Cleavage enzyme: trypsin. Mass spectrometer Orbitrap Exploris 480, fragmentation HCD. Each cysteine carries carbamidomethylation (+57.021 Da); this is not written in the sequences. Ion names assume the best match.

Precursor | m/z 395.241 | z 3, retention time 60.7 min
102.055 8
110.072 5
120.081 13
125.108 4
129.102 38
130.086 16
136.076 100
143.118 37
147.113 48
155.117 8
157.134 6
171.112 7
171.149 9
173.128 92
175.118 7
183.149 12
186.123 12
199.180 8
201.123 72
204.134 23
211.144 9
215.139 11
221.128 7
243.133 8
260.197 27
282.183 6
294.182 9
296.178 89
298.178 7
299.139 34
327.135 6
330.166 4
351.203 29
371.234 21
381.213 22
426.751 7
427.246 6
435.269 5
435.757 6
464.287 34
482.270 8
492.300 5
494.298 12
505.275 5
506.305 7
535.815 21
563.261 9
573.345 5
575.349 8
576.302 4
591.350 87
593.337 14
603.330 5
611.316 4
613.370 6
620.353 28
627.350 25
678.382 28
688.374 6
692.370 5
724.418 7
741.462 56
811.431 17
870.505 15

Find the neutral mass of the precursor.
The calculation (m/z − 1.00728) × 3 returns 1182.701 Da.

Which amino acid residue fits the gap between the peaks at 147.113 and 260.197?
A difference of 113.084 is observed; it matches leucine or isoleucine (L/I), residue mass 113.084.

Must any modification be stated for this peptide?
No modification to report.

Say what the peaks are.
147.113 = y1, 260.197 = y2, 741.462 = y6, 371.234 = y6^2+, 870.505 = y7, 435.757 = y7^2+, 492.300 = y8^2+, 535.815 = y9^2+, 201.123 = b2, 129.102 = y1-H2O, 130.086 = y1-NH3, 426.751 = y7-H2O^2+, 427.246 = y7-NH3^2+, 173.128 = a2, 330.166 = int(SLE), 482.270 = int(PIRD), 102.055 = immonium E

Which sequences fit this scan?
ISLEPIRDLK
Match confidence: 0.99
Competing matches: -

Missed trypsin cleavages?
No cut occurred after R7, so the count is 1.

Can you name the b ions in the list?
b2.